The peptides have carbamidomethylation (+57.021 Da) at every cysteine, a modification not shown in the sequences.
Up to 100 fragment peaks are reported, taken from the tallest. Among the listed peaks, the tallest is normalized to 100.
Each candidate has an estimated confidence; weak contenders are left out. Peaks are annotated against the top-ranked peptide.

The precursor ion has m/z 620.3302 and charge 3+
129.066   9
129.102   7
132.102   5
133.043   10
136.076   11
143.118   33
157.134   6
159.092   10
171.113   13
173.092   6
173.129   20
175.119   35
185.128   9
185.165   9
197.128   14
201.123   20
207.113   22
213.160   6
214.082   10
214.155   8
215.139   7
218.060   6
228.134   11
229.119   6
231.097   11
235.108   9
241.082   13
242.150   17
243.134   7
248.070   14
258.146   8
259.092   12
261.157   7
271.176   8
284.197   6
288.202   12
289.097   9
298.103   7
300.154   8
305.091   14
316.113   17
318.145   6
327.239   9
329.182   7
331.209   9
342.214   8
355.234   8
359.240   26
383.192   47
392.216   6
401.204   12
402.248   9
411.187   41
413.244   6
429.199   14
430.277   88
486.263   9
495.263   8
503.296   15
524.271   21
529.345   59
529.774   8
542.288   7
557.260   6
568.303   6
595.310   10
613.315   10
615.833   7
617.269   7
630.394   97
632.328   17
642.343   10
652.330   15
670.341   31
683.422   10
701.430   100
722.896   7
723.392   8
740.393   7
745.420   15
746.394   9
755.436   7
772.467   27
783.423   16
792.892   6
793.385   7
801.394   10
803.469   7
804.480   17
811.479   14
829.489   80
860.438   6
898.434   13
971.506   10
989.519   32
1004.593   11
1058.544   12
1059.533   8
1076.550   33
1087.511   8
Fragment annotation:
mz,ion
175.119,y1
288.202,y2
359.240,y3
430.277,y4
529.345,y5
630.394,y6
701.430,y7
772.467,y8
829.489,y9
989.519,y10
495.263,y10^2
1076.550,y11
259.092,b2
316.113,b3
429.199,b4
613.315,b6
670.341,b7
783.423,b8
1087.511,b11
271.176,y2-NH3
342.214,y3-NH3
683.422,y7-H2O
755.436,y8-NH3
811.479,y9-H2O
971.506,y10-H2O
486.263,y10-H2O^2
1058.544,y11-H2O
1059.533,y11-NH3
529.774,y11-H2O^2
241.082,b2-H2O
298.103,b3-H2O
411.187,b4-H2O
524.271,b5-H2O
652.330,b7-H2O
231.097,a2
401.204,a4
642.343,a7
129.066,int(AG)
143.118,int(GI-CO)
157.134,int(LA-CO)
171.113,int(GI)
173.092,int(AT)
173.129,int(IS-CO)
185.128,int(LA)
201.123,int(IS)
218.060,int(CG)
242.150,int(LAG)
248.070,int(SC)
258.146,int(GIS)
284.197,int(GIL)
289.097,int(CGA)
300.154,int(EGI)
305.091,int(SCG)
329.182,int(AGIS)
355.234,int(GILA)
133.043,immonium C(cam)
Hits:
  EEGILAGISCGAATVAALR (99%)
Chemical formula: C78H135N23O27S | Theoretical neutral mass: 1857.9618 Da | Mass error: +3.7 ppm | Backbone bonds with an ion: 16 of 18 | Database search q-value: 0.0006 | Residues the ladder does not order: L5-A6

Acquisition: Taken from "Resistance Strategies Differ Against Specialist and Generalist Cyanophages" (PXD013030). Sample details: organism: Synechococcus; treatment: cyanophage infection. Proteins were cut into peptides with trypsin. Acquisition details: instrument Q Exactive, fragmentation HCD.